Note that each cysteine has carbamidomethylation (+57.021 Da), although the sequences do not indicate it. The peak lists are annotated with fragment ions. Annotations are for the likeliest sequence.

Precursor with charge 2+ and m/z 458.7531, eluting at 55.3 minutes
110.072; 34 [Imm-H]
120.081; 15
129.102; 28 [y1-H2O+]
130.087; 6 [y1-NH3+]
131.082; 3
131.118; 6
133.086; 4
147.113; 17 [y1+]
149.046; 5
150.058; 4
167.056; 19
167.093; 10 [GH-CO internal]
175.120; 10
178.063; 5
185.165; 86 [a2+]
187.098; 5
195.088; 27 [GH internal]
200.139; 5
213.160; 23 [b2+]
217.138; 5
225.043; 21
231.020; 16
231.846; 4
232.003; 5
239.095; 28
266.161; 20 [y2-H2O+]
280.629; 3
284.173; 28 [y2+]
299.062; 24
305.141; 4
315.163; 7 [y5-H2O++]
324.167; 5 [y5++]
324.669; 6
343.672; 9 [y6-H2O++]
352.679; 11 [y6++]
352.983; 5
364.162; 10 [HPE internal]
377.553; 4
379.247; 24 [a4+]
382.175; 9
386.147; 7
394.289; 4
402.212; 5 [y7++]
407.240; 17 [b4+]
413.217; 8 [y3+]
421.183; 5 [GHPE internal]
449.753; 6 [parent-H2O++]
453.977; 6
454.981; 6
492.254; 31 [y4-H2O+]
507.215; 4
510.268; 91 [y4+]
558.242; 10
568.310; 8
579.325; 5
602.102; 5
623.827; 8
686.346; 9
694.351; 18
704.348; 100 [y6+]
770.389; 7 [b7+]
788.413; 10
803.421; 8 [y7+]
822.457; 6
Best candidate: LVGHPEHK
Chance of being right: 90%
Elemental formula: C41H65N13O11 | Calculated monoisotopic mass: 915.4926 Da | Explained intensity: 66% | Bond coverage: 7 of 7 | From protein: Hsp70-binding protein 1 (HSPBP1, Q9NZL4)

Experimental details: Sample: Homo sapiens. Tandem mass spectra were obtained by HCD.